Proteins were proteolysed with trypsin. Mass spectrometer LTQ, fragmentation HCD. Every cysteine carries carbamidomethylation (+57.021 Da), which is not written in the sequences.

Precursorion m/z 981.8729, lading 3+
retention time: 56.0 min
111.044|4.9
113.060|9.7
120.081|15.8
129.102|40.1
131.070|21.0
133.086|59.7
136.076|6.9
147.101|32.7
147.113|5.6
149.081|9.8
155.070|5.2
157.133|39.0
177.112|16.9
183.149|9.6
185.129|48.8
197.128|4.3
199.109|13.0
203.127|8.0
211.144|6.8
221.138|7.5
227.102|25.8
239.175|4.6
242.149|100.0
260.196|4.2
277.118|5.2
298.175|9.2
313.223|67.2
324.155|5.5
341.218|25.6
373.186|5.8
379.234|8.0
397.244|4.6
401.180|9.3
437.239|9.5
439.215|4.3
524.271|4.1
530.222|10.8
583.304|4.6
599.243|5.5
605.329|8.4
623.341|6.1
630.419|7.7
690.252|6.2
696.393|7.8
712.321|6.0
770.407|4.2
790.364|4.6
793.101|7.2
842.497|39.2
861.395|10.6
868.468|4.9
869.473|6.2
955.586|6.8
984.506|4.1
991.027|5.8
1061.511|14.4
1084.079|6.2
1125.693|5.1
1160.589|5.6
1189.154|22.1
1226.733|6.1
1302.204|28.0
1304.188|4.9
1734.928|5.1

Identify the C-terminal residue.
The residue is lysine (K).

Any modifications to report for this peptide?
No, none.

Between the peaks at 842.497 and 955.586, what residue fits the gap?
The step is 113.089; leucine or isoleucine (L/I) has residue mass 113.084 and matches it.

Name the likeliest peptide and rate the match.
#1 AIGVPEPLSVFVDTYETGLIPDKEILK	0.99

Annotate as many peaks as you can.
  120.081 imm. F
  129.102 y1-H2O
  136.076 imm. Y
  147.113 y1
  157.133 a2
  183.149 PL-CO internal
  185.129 b2
  197.128 VP internal
  199.109 PE-CO internal
  211.144 PL internal
  227.102 PE internal
  242.149 b3
  260.196 y2
  298.175 PLS internal
  313.223 a4
  324.155 PEP internal
  341.218 b4
  397.244 PLSV internal
  437.239 PEPL internal
  524.271 PEPLS internal
  583.304 PDKEI internal
  623.341 PEPLSV internal
  630.419 y5
  696.393 PDKEIL internal
  842.497 y7
  955.586 y8
  991.027 y17^2+
  1084.079 y19^2+
  1125.693 y10
  1189.154 y21^2+
  1226.733 y11
  1302.204 y23^2+
  1734.928 y15

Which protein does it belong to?
S-adenosylmethionine synthase 1 (SAM1, P23686), residues 309 to 335 (shared; other genes: 1).

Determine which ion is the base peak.
m/z 242.149, ion b3, the first 3 residues (AIG), charge 1+.